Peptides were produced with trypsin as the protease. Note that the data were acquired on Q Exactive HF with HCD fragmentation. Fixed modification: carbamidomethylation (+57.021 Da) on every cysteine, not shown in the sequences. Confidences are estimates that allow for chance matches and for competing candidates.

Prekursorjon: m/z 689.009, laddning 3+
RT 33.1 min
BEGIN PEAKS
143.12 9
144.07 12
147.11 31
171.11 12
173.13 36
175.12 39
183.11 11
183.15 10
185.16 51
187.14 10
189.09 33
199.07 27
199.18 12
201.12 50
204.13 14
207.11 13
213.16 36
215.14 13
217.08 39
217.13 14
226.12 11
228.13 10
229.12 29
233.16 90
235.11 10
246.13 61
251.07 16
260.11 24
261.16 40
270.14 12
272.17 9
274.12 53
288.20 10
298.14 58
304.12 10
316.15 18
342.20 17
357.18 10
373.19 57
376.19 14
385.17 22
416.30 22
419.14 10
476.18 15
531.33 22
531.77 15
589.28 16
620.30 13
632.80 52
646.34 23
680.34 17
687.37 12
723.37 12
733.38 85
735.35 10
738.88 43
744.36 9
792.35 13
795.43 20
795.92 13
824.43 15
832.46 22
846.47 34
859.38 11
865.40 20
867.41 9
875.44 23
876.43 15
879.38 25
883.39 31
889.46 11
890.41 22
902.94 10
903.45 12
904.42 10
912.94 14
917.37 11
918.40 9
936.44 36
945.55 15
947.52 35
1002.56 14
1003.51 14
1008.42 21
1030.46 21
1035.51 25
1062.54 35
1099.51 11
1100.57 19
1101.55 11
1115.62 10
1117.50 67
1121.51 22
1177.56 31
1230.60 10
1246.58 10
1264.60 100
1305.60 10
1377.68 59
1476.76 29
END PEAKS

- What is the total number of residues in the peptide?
  A total of 18 residues.

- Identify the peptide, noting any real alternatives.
  * DTVCIVLSDDTISDDKIR: 99%

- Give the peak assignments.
  - 175.12: y1
- 189.09: a2
- 199.07: b2-H2O
- 217.08: b2
- 288.20: y2
- 298.14: b3-H2O
- 316.15: b3
- 373.19: internal-VCI
- 416.30: y3
- 419.14: internal-SDDT
- 476.18: b4
- 531.33: y4
- 531.77: y9++
- 632.80: y11++
- 646.34: y5
- 680.34: y12-H2O++
- 733.38: y6
- 738.88: y13++
- 795.43: y14++
- 846.47: y7
- 875.44: y15++
- 947.52: y8
- 1062.54: y9
- 1177.56: y10
- 1246.58: y11-H2O
- 1264.60: y11
- 1377.68: y12
- 1476.76: y13

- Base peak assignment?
  The peak at m/z 1264.60 is y11: the last 11 residues (SDDTISDDKIR), charge 1+.

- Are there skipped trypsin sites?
  1 left uncut: after K16.

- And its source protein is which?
  vesicle-fusing ATPase (pdam_00022400, A0A3M6UGG9, Pocillopora damicornis), residues 61 to 78; it is shared, with other genes numbering 1.